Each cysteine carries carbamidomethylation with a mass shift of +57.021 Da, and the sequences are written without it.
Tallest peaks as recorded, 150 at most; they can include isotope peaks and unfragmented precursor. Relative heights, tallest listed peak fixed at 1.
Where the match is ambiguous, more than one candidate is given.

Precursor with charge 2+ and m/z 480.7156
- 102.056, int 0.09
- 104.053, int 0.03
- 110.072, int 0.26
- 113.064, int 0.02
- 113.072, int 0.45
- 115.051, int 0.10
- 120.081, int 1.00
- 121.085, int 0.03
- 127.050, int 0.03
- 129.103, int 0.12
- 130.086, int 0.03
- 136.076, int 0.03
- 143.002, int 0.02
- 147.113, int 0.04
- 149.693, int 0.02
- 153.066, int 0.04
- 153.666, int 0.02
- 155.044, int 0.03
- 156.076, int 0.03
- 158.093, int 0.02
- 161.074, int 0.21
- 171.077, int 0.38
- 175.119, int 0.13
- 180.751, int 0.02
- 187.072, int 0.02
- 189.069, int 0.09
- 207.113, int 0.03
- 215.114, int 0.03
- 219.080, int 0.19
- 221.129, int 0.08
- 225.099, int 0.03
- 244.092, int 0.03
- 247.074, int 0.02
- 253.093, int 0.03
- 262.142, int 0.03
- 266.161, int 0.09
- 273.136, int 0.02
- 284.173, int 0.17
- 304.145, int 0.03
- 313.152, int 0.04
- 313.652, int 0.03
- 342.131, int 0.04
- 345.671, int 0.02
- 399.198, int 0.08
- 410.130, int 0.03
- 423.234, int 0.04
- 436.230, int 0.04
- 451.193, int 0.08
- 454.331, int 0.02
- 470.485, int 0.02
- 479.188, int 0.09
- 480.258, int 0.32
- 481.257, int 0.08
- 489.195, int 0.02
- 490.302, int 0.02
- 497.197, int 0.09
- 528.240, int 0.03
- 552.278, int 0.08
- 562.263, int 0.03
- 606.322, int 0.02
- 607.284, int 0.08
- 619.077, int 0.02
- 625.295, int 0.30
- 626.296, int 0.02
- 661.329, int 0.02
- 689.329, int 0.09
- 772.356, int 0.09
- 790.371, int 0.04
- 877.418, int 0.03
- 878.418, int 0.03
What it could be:
1) GMFPEDHK - 99%
Mass error: -0.5 ppm
Intensity explained: 52%
Cleavages seen: 6 of 7
Protein: Pyruvate decarboxylase (cfp, P33287)
Organism: Neurospora crassa
Observed mass: 959.417 Da
Assignments: 147.113 = y1 | 284.173 = y2 | 399.198 = y3 | 528.240 = y4 | 625.295 = y5 | 313.152 = y5^2 | 772.356 = y6 | 189.069 = b2 | 129.103 = y1-18 | 130.086 = y1-17 | 266.161 = y2-18 | 607.284 = y5-18 | 304.145 = y5-18^2 | 161.074 = a2 | 225.099 = int DH-28 | 253.093 = int DH | 342.131 = int PED | 479.188 = int PEDH | 489.195 = int FPED | 102.056 = imm. E | 104.053 = imm. M | 110.072 = imm. H | 120.081 = imm. F | 121.085 = imm. F iso1 | 313.652 = y5^2 iso1 | 626.296 = y5 iso1

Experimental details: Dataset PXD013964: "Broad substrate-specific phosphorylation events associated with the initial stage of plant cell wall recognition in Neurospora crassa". Sample species: Neurospora crassa. Digest: trypsin. The mass spectrometer was Q Exactive.